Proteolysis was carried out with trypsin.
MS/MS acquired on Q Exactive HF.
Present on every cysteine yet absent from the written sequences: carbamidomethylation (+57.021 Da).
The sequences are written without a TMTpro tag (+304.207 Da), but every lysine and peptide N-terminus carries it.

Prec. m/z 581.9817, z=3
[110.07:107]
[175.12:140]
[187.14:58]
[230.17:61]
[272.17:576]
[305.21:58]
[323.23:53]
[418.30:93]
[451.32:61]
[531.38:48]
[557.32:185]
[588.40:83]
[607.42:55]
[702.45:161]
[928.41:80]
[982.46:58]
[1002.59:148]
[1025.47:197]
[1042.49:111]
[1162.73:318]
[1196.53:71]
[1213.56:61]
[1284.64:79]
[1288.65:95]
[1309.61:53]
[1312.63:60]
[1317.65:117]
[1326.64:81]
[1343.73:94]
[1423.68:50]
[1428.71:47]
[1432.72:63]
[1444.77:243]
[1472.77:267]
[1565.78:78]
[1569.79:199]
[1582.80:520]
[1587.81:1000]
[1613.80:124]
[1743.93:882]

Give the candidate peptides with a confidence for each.
LLGNPGSEDREPR
Match probability: 99%

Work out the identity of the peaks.
y1+	175.12
y2+	272.17
y4+	557.32
y9+	1042.49
y11+	1213.56
y12+	1326.64
b1+	418.30
b2+	531.38
b3+	588.40
b4+	702.45
b10+	1343.73
b11+	1472.77
y8-NH3+	928.41
y9-NH3+	1025.47
y11-NH3+	1196.53
y12-NH3+	1309.61
a11+	1444.77
p+	1743.93
intact tag	305.21

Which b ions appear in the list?
b1, b2, b3, b4, b10 and b11.